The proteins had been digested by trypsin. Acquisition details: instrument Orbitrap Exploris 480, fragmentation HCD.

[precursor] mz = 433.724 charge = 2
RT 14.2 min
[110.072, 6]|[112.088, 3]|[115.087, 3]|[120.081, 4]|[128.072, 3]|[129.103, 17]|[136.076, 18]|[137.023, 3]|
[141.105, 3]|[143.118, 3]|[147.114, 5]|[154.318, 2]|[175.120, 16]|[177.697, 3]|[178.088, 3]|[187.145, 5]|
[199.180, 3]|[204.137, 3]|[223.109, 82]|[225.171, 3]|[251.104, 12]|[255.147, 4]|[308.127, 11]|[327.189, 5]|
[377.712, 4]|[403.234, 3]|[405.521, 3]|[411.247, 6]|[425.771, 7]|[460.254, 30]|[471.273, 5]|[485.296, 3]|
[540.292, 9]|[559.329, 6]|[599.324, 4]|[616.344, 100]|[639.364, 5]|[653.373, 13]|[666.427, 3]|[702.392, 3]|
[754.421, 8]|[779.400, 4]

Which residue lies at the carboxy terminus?
Arginine, i.e. R.

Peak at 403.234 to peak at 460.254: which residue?
The separation is 57.020, consistent with glycine (G) at residue mass 57.021.

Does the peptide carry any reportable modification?
No, there is none to report.

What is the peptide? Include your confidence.
1. SYGVGVER 0.99

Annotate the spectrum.
112.088 = imm. R-NH3, 136.076 = imm. Y, 175.120 = y1, 223.109 = a2, 251.104 = b2, 308.127 = b3, 403.234 = y3, 460.254 = y4, 559.329 = y5, 599.324 = y6-NH3, 616.344 = y6, 779.400 = y7

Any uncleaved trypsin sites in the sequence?
No missed sites.

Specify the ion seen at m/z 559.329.
The peak at m/z 559.329 is the ion y5, which here means the last 5 residues (VGVER), charge 1+.